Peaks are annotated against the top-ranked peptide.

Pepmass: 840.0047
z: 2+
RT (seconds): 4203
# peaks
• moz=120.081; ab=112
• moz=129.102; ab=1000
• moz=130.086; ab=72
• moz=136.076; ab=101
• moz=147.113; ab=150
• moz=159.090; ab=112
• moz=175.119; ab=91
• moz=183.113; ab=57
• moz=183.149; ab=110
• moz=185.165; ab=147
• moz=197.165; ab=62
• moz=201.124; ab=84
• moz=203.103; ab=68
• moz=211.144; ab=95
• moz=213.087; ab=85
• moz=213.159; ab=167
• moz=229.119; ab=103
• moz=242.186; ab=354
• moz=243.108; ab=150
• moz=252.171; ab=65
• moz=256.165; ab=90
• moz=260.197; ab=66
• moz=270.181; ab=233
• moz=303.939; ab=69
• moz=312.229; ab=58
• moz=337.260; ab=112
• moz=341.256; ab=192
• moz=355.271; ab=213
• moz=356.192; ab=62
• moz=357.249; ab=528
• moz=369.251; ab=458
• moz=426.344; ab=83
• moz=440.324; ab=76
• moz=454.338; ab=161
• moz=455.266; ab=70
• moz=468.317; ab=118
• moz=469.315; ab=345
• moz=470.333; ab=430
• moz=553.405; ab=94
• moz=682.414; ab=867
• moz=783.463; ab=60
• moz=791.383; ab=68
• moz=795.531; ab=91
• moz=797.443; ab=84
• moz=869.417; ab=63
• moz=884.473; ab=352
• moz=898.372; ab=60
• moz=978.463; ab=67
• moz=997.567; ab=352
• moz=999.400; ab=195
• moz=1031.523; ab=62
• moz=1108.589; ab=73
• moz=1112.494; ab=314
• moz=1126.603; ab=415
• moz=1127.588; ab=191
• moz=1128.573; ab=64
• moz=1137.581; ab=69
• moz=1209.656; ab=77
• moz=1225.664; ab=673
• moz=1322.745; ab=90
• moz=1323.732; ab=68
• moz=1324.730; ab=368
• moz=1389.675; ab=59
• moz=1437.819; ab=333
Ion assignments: y1 (147.113), y2 (260.197), y3 (357.249), y4 (470.333), y6 (682.414), y7 (797.443), y8 (884.473), y9 (997.567), y10 (1126.603), y11 (1225.664), y12 (1324.730), y13 (1437.819), y14^2+ (783.463), b2 (242.186), b3 (355.271), b4 (454.338), b5 (553.405), b7 (795.531), b11 (1209.656), b12 (1322.745), y1-H2O (129.102), y1-NH3 (130.086), y10-H2O (1108.589), b3-H2O (337.260), a4 (426.344), int(IS-H2O) (183.113), int(LP-CO) (183.149), int(LV-CO) (185.165), int(IS) (201.124), int(LP) (211.144), int(DP) (213.087), int(LV) (213.159), int(VE) (229.119), int(LVV) (312.229), int(KLV) (341.256), int(KLVV) (440.324)
Plausible peptides:
#1 IKLVVEISDPDLPLK - 0.99
Chemical formula: C78H135N17O23; Mass error: +1.9 ppm; Share of listed intensity explained: 70%; Cleavages seen: 13 of 14; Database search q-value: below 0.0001; Source protein: Myosin-binding protein C, fast-type (Mybpc2, Q5XKE0); Location: 269-283; Stretches of unproven order: P10-D11

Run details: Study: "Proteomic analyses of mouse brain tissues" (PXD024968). Sampled organism(s): Mus musculus. The peptides come from proteins digested with trypsin. Acquired on Q Exactive HF with HCD.